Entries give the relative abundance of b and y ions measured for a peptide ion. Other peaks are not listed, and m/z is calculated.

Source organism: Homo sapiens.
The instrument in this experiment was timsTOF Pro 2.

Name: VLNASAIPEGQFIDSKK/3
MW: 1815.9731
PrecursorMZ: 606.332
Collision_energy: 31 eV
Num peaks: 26
327.20 185 b3
362.24 214 y3
398.24 168 b4
461.75 122 y8++
477.27 240 y4
485.27 214 b5
556.31 168 b6
574.80 999 y10++
590.35 139 y5
631.34 183 y11++
666.86 370 y12++
669.39 62 b7
710.38 391 y13++
737.42 235 y6
745.90 324 y14++
802.92 396 y15++
859.46 336 y16++
865.48 115 y7
895.49 122 b9
922.50 307 y8
952.51 118 b10
1051.54 24 y9
1148.59 836 y10
1261.68 110 y11
1332.72 77 y12
1419.75 130 y13

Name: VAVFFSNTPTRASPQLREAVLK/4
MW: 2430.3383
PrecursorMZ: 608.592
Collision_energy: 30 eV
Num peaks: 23
270.18 516 b3
417.25 275 b4
430.30 275 y4
478.80 463 y8++
527.32 563 y9++
564.32 349 b5
715.45 194 y6
738.39 221 b14++
783.46 590 y14++
828.53 449 y7
833.98 87 y15++
891.01 999 y16++
934.52 590 y17++
937.01 235 b17++
956.59 362 y8
963.49 329 b9
1001.53 309 b18++
1008.06 476 y18++
1037.05 194 b19++
1053.64 329 y9
1081.59 329 y19++
1140.67 268 y10
1211.71 322 y11

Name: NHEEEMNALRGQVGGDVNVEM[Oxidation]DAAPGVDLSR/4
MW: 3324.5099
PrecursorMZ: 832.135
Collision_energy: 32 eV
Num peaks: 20
372.21 572 y7++
375.24 325 y3
490.26 301 y4
574.27 481 y11++
589.33 397 y5
638.80 427 y12++
646.35 349 y6
743.40 710 y7
754.85 554 b13++
783.36 265 b14++
814.44 488 y8
885.48 247 y9
918.92 999 b17++
975.94 451 b18++
1025.47 319 b19++
1090.00 505 b20++
1147.54 205 y11
1163.51 156 b21++
1276.58 259 y12
1292.06 608 b24++